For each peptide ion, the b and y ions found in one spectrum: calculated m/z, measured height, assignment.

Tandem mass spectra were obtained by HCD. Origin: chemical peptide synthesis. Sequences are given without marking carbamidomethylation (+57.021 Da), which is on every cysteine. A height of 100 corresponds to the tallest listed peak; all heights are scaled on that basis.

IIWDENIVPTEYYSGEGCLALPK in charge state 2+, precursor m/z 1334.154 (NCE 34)
147.113 [17] <y1>
227.175 [25] <b2>
244.166 [54] <y2>
357.250 [13] <y3>
413.255 [17] <b3>
428.287 [9] <y4>
528.282 [10] <b4>
541.371 [11] <y5>
657.324 [19] <b5>
758.423 [28] <y7>
771.367 [73] <b6>
884.451 [34] <b7>
944.487 [14] <y9>
1031.519 [30] <y10>
1194.582 [19] <y11>
1357.646 [14] <y12>
1684.789 [100] <y15>
1783.857 [17] <y16>

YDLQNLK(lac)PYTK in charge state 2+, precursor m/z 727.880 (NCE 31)
147.113 [14] <y1>
248.160 [17] <y2>
279.098 [33] <b2>
392.182 [11] <b3>
411.224 [11] <y3>
468.263 [4] <y7²⁺>
508.277 [100] <y4>
520.240 [4] <b4>
532.293 [1] <y8²⁺>
588.835 [1] <y9²⁺>
634.283 [5] <b5>
708.393 [29] <y5>
747.367 [2] <b6>
821.477 [12] <y6>
935.520 [21] <y7>
947.483 [2] <b7>
1063.578 [6] <y8>
1176.662 [4] <y9>
1291.689 [1] <y10>

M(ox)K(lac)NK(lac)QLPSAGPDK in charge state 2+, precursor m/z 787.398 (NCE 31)
147.113 [9] <y1>
348.159 [17] <b2>
359.193 [8] <y3>
416.214 [32] <y4>
462.202 [7] <b3>
487.251 [11] <y5>
544.276 [2] <b8²⁺>
574.283 [5] <y6>
662.318 [14] <b4>
671.336 [100] <y7>
713.880 [5] <y12²⁺>
784.420 [28] <y8>
790.376 [12] <b5>
903.460 [9] <b6>
912.479 [14] <y9>
1112.595 [14] <y10>
1226.638 [18] <y11>
1426.754 [2] <y12>

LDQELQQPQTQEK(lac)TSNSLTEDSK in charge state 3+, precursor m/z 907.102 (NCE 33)
147.113 [45] <y1>
175.090 [100] <y3²⁺>
234.145 [42] <y2>
357.177 [61] <b3>
486.219 [29] <b4>
579.262 [35] <y5>
893.421 [47] <y8>
980.453 [72] <y9>
1081.501 [73] <y10>

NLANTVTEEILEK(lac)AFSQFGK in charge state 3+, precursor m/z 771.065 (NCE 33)
147.113 [19] <y1>
204.134 [54] <y2>
228.134 [61] <b2>
240.134 [8] <y4²⁺>
299.171 [24] <b3>
351.203 [71] <y3>
357.184 [3] <y6²⁺>
413.214 [16] <b4>
479.261 [16] <y4>
492.761 [5] <y8²⁺>
514.262 [15] <b5>
566.293 [83] <y5>
613.330 [16] <b6>
613.824 [3] <y10²⁺>
713.362 [84] <y6>
714.378 [43] <b7>
784.399 [100] <y7>
843.421 [8] <b8>
972.463 [31] <b9>
984.515 [62] <y8>
1085.547 [19] <b10>
1113.557 [64] <y9>
1198.631 [7] <b11>
1226.642 [38] <y10>
1327.674 [8] <b12>
1339.726 [9] <y11>
1468.768 [5] <y12>
1597.811 [3] <y13>
1598.827 [4] <b14>
1698.859 [5] <y14>

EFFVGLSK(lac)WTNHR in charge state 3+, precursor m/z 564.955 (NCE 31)
156.593 [1] <y2²⁺>
175.119 [34] <y1>
264.138 [3] <y4²⁺>
277.118 [20] <b2>
312.178 [18] <y2>
426.221 [23] <y3>
457.236 [19] <y6²⁺>
500.752 [52] <y7²⁺>
523.255 [1] <b4>
527.268 [40] <y4>
557.294 [9] <y8²⁺>
585.804 [100] <y9²⁺>
634.322 [1] <b10²⁺>
635.339 [44] <y10²⁺>
691.343 [1] <b11²⁺>
693.361 [3] <b6>
708.873 [12] <y11²⁺>
713.348 [66] <y5>
780.393 [1] <b7>
913.464 [11] <y6>
1000.496 [47] <y7>
1113.580 [2] <y8>
1170.601 [18] <y9>
1269.670 [1] <y10>
1416.738 [1] <y11>

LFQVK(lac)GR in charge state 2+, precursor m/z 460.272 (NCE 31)
175.119 [11] <y1>
232.140 [18] <y2>
261.160 [17] <b2>
344.705 [1] <b5²⁺>
373.216 [1] <b6²⁺>
389.218 [16] <b3>
403.730 [4] <y6²⁺>
432.257 [31] <y3>
488.287 [2] <b4>
531.325 [66] <y4>
659.383 [100] <y5>
688.403 [1] <b5>
806.452 [19] <y6>

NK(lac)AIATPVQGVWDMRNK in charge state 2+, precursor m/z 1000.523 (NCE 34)
147.113 [13] <y1>
261.156 [3] <y2>
315.166 [36] <b2>
386.203 [100] <b3>
499.287 [43] <b4>
570.325 [6] <b5>
715.864 [13] <y12²⁺>
751.383 [6] <y13²⁺>
1133.552 [25] <y9>
1430.721 [91] <y12>
1501.758 [24] <y13>
1614.842 [9] <y14>
1685.879 [3] <y15>

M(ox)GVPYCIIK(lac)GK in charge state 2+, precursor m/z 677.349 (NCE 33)
147.113 [8] <y1>
204.134 [10] <y2>
205.064 [63] <b2>
304.133 [100] <b3>
404.250 [28] <y3>
517.334 [19] <y4>
630.419 [8] <y5>
1150.563 [27] <b9>
1206.655 [2] <y10>

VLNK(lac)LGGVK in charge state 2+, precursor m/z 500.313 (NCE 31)
147.113 [16] <y1>
213.160 [31] <b2>
237.158 [1] <y5²⁺>
246.181 [2] <y2>
303.203 [3] <y3>
327.203 [6] <b3>
360.224 [25] <y4>
394.237 [5] <y7²⁺>
450.779 [11] <y8²⁺>
473.308 [23] <y5>
527.319 [5] <b4>
640.403 [2] <b5>
673.424 [21] <y6>
754.446 [1] <b7>
787.467 [100] <y7>
900.551 [30] <y8>

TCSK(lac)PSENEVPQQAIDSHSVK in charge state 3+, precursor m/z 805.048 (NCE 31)
147.113 [29] <y1>
279.156 [3] <y5²⁺>
470.272 [6] <y4>
492.759 [4] <y9²⁺>
553.227 [1] <b9²⁺>
557.304 [30] <y5>
602.761 [3] <b10²⁺>
605.315 [44] <y11²⁺>
654.849 [10] <y12²⁺>
672.331 [19] <y6>
785.415 [22] <y7>
856.452 [22] <y8>
932.955 [17] <y17²⁺>
984.511 [15] <y9>
1033.013 [3] <y18²⁺>
1076.529 [8] <y19²⁺>
1112.569 [8] <y10>
1209.622 [100] <y11>
1308.691 [5] <y12>
1551.776 [2] <y14>

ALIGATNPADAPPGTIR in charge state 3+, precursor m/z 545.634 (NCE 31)
175.119 [100] <y1>
185.128 [35] <b2>
272.166 [10] <y5²⁺>
288.203 [31] <y2>
298.213 [3] <b3>
320.692 [40] <y6²⁺>
355.234 [2] <b4>
446.272 [6] <y4>
527.319 [12] <b6>
543.325 [48] <y5>
605.315 [10] <y12²⁺>
640.378 [33] <y6>
711.415 [25] <y7>
725.886 [3] <y15²⁺>
782.428 [6] <y16²⁺>
826.442 [25] <y8>
897.479 [5] <y9>
994.532 [14] <y10>

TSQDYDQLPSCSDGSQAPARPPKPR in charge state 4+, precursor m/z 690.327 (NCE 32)
175.119 [76] <y1>
189.087 [6] <b2>
272.172 [20] <y2>
373.224 [1] <y10³⁺>
432.173 [9] <b4>
459.785 [8] <y8²⁺>
495.304 [2] <y9²⁺>
541.939 [2] <y15³⁺>
559.333 [8] <y10²⁺>
594.372 [13] <y5>
595.236 [2] <b5>
603.300 [68] <y17³⁺>
631.360 [26] <y12²⁺>
640.995 [10] <y18³⁺>
688.873 [10] <y13²⁺>
710.263 [4] <b6>
732.389 [45] <y14²⁺>
776.378 [3] <y21³⁺>
812.405 [18] <y15²⁺>
838.321 [15] <b7>
855.921 [35] <y16²⁺>
904.447 [100] <y17²⁺>
918.563 [1] <y8>
951.405 [9] <b8>
1221.577 [2] <y22²⁺>

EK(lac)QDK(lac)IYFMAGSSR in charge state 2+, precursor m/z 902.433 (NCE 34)
175.119 [16] <y1>
262.151 [5] <y2>
330.166 [17] <b2>
349.183 [4] <y3>
406.204 [25] <y4>
458.225 [3] <b3>
477.242 [27] <y5>
573.251 [3] <b4>
608.282 [30] <y6>
755.350 [52] <y7>
773.368 [5] <b5>
886.452 [3] <b6>
918.414 [100] <y8>
1031.498 [47] <y9>
1049.515 [1] <b7>
1231.614 [24] <y10>
1346.641 [31] <y11>
1474.699 [23] <y12>